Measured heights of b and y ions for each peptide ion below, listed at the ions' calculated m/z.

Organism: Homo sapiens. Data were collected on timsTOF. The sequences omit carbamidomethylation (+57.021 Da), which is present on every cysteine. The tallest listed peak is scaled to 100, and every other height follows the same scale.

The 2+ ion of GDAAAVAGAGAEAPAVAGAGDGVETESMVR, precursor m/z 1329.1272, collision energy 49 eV
485.24   71 (b6+),
492.26   95 (y4+),
556.27   86 (b7+),
621.30   81 (y5+),
684.33   91 (b9+),
812.39   72 (b11+),
941.43   92 (b12+),
1007.48   80 (y9+),
1012.47   55 (b13+),
1179.53   100 (y11+),
1307.59   92 (y13+),
1378.63   54 (y14+),
1477.70   49 (y15+),
1645.79   66 (y17+)

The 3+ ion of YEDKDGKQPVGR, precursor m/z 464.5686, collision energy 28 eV
214.63   11 (y4++),
232.14   9 (y2+),
293.11   8 (b2+),
331.21   12 (y3+),
408.14   13 (b3+),
418.69   15 (b7++),
428.26   100 (y4+),
482.72   11 (b8++),
492.78   9 (y9++),
531.25   6 (b9++),
536.24   10 (b4+),
550.30   34 (y10++),
556.32   14 (y5+),
614.82   20 (y11++),
651.26   11 (b5+),
684.42   5 (y6+),
708.28   15 (b6+),
741.44   12 (y7+),
836.38   9 (b7+),
856.46   6 (y8+),
964.44   5 (b8+)

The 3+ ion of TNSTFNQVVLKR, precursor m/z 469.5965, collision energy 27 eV
303.13   55 (b3+),
303.21   25 (y2+),
371.75   69 (y6++),
416.30   71 (y3+),
428.77   56 (y7++),
502.31   80 (y8++),
515.37   100 (y4+),
552.83   41 (y9++),
596.35   80 (y10++),
614.43   94 (y5+),
742.49   56 (y6+),
856.54   26 (y7+),
1003.60   26 (y8+),
1104.57   19 (b10+),
1104.65   20 (y9+)

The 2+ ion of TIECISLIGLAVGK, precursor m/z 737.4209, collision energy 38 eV
215.14   35 (b2+),
303.20   23 (y3+),
344.18   41 (b3+),
374.24   41 (y4+),
487.32   24 (y5+),
504.21   44 (b4+),
544.35   56 (y6+),
617.30   9 (b5+),
657.43   100 (y7+),
704.33   12 (b6+),
770.51   66 (y8+),
817.41   14 (b7+),
857.55   98 (y9+),
930.50   19 (b8+),
970.63   22 (y10+),
987.52   12 (b9+),
1100.60   10 (b10+),
1130.66   24 (y11+),
1171.64   15 (b11+),
1259.70   49 (y12+)

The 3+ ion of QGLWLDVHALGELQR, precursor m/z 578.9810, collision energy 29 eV
299.17   29 (b3+),
416.26   11 (y3+),
462.26   54 (y8++),
510.77   52 (b9++),
511.79   100 (y9++),
545.30   34 (y4+),
569.30   34 (y10++),
598.33   17 (b5+),
602.33   43 (y5+),
625.85   37 (y11++),
715.41   32 (y6+),
718.89   53 (y12++),
775.43   48 (y13++),
786.45   56 (y7+),
803.94   40 (y14++),
923.51   68 (y8+),
1022.57   23 (y9+),
1137.60   42 (y10+)

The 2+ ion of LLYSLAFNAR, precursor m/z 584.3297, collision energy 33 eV
227.18   18 (b2+),
360.20   23 (y3+),
390.24   23 (b3+),
477.27   15 (b4+),
507.27   37 (y4+),
578.30   60 (y5+),
590.35   9 (b5+),
661.39   18 (b6+),
691.39   51 (y6+),
778.42   53 (y7+),
941.48   100 (y8+),
993.54   20 (b9+),
1054.57   14 (y9+)

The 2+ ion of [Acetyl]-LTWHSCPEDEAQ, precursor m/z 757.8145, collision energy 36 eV
218.11   60 (y2+),
347.16   50 (y3+),
462.18   57 (y4+),
580.29   34 (b4+),
667.32   40 (b5+),
688.28   48 (y6+),
827.35   100 (b6+),
924.40   27 (b7+),
1053.45   40 (b8+),
1168.47   35 (b9+),
1297.52   31 (b10+),
1359.53   26 (y11+),
1368.55   25 (b11+)

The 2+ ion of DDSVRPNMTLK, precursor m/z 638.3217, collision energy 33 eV
260.20   83 (y2+),
361.24   55 (y3+),
573.26   100 (b5+),
703.38   58 (y6+),
784.36   57 (b7+),
859.48   43 (y7+),
915.40   52 (b8+),
1016.45   52 (b9+),
1045.58   61 (y9+),
1129.53   73 (b10+)

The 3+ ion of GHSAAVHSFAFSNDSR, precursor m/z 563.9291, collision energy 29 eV
262.15   100 (y2+),
282.12   72 (b3+),
330.66   100 (b7++),
374.18   59 (b8++),
377.18   24 (y3+),
424.19   28 (b5+),
447.71   38 (b9++),
483.23   51 (b10++),
491.22   44 (y4+),
523.26   79 (b6+),
578.25   56 (y5+),
584.26   89 (y10++),
660.32   57 (b7+),
669.32   41 (y12++),
704.83   29 (y13++),
714.82   23 (b14++),
725.32   37 (y6+),
747.35   14 (b8+),
748.35   77 (y14++),
796.36   38 (y7+),
943.43   59 (y8+),
965.46   25 (b10+),
1030.46   48 (y9+),
1167.52   42 (y10+),
1266.59   39 (y11+)

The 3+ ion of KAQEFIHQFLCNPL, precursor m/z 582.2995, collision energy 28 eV
491.76   92 (b8++),
565.29   38 (b9++),
621.84   100 (b10++),
701.85   44 (b11++),
717.39   48 (b6+),
758.87   30 (b12++),
854.45   36 (b7+),
982.51   26 (b8+),
1129.58   16 (b9+)

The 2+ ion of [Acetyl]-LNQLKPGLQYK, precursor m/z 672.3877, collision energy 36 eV
270.14   42 (b2+),
310.18   37 (y2+),
398.20   47 (b3+),
438.23   41 (y3+),
511.29   18 (b4+),
551.32   21 (y4+),
608.34   32 (y5+),
639.38   15 (b5+),
705.39   100 (y6+),
736.44   21 (b6+),
793.46   13 (b7+),
833.49   54 (y7+),
946.57   26 (y8+),
1034.60   11 (b9+),
1074.63   23 (y9+),
1188.67   36 (y10+)

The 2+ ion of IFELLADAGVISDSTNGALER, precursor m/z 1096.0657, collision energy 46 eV
304.16   85 (y2+),
390.20   84 (b3+),
417.25   72 (y3+),
488.28   32 (y4+),
503.29   97 (b4+),
545.30   39 (y5+),
616.37   24 (b5+),
659.35   62 (y6+),
687.41   88 (b6+),
760.39   97 (y7+),
802.43   100 (b7+),
847.43   29 (y8+),
873.47   35 (b8+),
930.49   53 (b9+),
962.45   24 (y9+),
1029.56   66 (b10+),
1049.49   79 (y10+),
1142.65   21 (b11+),
1162.57   21 (y11+),
1261.64   26 (y12+),
1318.66   60 (y13+),
1389.70   39 (y14+),
1504.72   16 (y15+),
1575.76   38 (y16+)